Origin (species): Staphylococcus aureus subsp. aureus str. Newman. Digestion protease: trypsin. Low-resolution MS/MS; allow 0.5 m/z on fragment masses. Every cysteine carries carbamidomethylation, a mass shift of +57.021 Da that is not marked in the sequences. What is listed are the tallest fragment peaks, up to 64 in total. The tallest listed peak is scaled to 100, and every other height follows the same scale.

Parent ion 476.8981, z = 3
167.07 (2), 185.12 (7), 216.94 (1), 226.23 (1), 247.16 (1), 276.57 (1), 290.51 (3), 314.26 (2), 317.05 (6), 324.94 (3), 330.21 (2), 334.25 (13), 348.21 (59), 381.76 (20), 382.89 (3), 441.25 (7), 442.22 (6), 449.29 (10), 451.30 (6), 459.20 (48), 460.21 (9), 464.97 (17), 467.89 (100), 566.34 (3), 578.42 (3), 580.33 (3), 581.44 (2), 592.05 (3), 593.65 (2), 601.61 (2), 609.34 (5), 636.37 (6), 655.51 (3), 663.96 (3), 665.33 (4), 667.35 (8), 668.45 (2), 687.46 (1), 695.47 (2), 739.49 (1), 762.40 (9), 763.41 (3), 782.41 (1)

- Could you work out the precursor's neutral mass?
  1427.672 Da, calculated as (m/z − 1.00728) × 3.

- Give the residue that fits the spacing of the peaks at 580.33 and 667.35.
  The observed gap, 87.02, agrees with the residue mass of serine (S), 87.03.

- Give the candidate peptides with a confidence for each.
  R[Label:13C(6)15N(4)]FHESPSEYTR[Label:13C(6)15N(4)]
Estimated probability: 99%

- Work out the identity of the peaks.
  185.12 y1
314.26 b2
334.25 b5++
381.76 y6++
449.29 y3
451.30 b3
578.42 y4
580.33 b4
581.44 b4 isotope
665.33 y5
667.35 b5
668.45 b5 isotope
762.40 y6
763.41 y6 isotope

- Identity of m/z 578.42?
  Peak m/z 578.42 -> y4: the last 4 residues (EYTR), charge 1+.